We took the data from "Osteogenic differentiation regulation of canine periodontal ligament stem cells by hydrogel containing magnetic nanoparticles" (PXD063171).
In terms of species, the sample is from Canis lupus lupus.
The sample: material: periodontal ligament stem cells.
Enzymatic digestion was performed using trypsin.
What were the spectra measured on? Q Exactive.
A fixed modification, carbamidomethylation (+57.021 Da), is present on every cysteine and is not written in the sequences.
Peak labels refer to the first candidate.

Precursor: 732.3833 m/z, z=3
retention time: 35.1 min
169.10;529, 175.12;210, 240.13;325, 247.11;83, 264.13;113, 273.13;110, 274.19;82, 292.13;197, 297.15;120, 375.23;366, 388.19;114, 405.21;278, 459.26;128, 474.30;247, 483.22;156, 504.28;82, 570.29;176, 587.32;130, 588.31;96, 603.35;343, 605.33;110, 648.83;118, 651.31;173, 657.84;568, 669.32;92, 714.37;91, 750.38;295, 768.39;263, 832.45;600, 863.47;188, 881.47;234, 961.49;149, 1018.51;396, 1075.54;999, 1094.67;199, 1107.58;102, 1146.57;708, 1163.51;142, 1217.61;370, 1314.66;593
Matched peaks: y1 +R at 175.12 | y2 +V at 274.19 | y3 +T at 375.23 | y4 +V at 474.30 | y5 +E at 603.35 | y7 +TQ at 832.45 | y8 +E at 961.49 | y9 +G at 1018.51 | y10 +G at 1075.54 | y11 +A at 1146.57 | y12 +A at 1217.61 | y13 +P at 1314.66 | y13²⁺ at 657.84 | y14²⁺ +I at 714.37 | b2 +QY at 292.13 | b3 +L at 405.21 | b4 +V at 504.28 | b5 +T at 605.33 | b6 +Y at 768.39 | b7 +I at 881.47 | y13-H2O²⁺ at 648.83 | b3-NH3 at 388.19 | b5-H2O at 587.32 | b5-NH3 at 588.31 | b6-H2O at 750.38 | b7-H2O at 863.47 | a2 at 264.13 | int(PA) at 169.10 | int(PAA) at 240.13 | int(PAAG) at 297.15 | int(PAAGGE) at 483.22
Call: QYLVTYIPAAGGETQEVTVR (near certain)
Modifications: none
Formula: C98H155N25O32
Calculated mass: 2194.1270 Da
Mass error: +0.5 ppm
Intensity explained: 88%
Bonds covered: 17 of 19
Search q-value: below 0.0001
Observed mass: 2194.128 Da
Order not fixed by the main ion series: Q1-Y2, T14-Q15